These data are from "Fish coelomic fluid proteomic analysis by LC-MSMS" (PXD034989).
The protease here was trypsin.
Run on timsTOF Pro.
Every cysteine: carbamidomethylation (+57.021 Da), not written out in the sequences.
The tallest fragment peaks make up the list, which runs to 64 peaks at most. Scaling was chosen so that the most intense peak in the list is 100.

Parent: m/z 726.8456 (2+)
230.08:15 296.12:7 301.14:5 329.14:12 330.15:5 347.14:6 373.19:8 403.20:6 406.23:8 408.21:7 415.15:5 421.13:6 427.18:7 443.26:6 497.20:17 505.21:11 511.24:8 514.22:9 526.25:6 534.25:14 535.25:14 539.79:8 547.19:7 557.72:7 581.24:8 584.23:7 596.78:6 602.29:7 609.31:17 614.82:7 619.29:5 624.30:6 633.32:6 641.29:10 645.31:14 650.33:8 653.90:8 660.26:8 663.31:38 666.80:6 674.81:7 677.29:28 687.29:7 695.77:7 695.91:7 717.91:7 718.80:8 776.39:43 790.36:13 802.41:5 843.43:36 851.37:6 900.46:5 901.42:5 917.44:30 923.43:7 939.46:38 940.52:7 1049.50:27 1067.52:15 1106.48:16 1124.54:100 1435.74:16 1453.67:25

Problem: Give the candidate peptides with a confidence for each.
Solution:
1. DNVGQYLQEMQK (confident)

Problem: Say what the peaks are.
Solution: y9 = 1124.54, y6 = 776.39, y5 = 663.31, y7 = 939.46, b6 = 677.29, y8-H2O = 1049.50, b5-NH3 = 497.20, b2 = 230.08, y8 = 1067.52, y5-H2O = 645.31, y4 = 535.25, y8++ = 534.25, b7 = 790.36, b3 = 329.14, b5 = 514.22, b6-NH3 = 660.26, a3 = 301.14, b8-NH3 = 901.42

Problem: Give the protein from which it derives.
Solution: Uncharacterized protein (A0A8C1ZXQ0, Cyprinus carpio), residues 199 to 210; number of other genes with the same peptide: 3.

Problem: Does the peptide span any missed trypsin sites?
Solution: None.

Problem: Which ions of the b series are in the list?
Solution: b2, b3, b5, b6 and b7.